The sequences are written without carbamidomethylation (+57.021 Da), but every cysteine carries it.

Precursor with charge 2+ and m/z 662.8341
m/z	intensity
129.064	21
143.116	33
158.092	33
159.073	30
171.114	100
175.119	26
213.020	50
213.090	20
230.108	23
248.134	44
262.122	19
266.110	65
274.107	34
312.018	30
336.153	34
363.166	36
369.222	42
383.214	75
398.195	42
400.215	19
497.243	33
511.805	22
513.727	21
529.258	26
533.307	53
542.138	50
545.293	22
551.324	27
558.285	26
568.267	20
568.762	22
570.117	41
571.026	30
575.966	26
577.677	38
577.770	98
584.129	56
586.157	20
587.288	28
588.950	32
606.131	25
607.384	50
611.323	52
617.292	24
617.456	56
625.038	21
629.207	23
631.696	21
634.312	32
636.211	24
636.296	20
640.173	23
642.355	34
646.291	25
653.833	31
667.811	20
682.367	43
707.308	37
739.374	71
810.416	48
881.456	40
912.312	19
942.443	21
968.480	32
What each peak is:
ion	m/z
y1	175.119
y3	383.214
y5	611.323
y6	682.367
y7	739.374
y8	810.416
y9	881.456
y10	968.480
y12^2	577.770
b2	171.114
b11	942.443
y1-NH3	158.092
y12-H2O^2	568.762
b6-H2O	497.243
b7-H2O	568.267
a2	143.116
parent-H2O^2	653.833
Proposed sequence: VAGESAAGALDHAR - 0.99
Modifications: none; Precursor error: +0.4 ppm; Share of listed intensity explained: 34%; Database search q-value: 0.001; From protein: proline dehydrogenase (yusM, I3R1E5); Residues: 10-23; Observed mass: 1323.654 Da; Cleavage: one end was not made by the enzyme

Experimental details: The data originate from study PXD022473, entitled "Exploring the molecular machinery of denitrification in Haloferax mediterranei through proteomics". The sample comes from Haloferax mediterranei ATCC 33500. Sample details: strain: R-4 (ATCC 33500); material: membrane fraction (detergent micelles); genotype: wild type; treatment: anaerobic with 50 mM nitrate (denitrifying); time: 6 days anaerobic incubation; medium: 20% salt water with 0.5% yeast extract; extract: Triton X-100 solubilised membrane proteins; method: reversed-phase peptide LC, positive ESI QTOF, Auto MS/MS. The digest was prepared with trypsin. Fragmented by CID.